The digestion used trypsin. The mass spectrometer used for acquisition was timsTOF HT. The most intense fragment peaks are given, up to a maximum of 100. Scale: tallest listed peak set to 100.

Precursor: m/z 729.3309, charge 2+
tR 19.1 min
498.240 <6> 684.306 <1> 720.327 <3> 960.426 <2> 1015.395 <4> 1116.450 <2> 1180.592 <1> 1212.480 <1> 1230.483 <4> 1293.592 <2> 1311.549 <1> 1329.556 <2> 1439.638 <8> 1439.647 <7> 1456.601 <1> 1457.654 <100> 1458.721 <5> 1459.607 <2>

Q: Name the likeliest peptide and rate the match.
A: KVNTGC(cam)NADMGYK
Estimated confidence: confident, 99%

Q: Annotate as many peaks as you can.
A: 498.240 [y4]; 684.306 [y6]; 720.327 [precursor-H2O 2+]; 960.426 [b9]; 1015.395 [y9]; 1116.450 [y10]; 1212.480 [y11-H2O]; 1230.483 [y11]; 1311.549 [b12]; 1329.556 [y12]; 1457.654 [precursor]

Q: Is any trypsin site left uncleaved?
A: After K1; 1 in total.

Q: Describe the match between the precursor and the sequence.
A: Compared with the calculated m/z (729.3292), the error amounts to +2.3 ppm.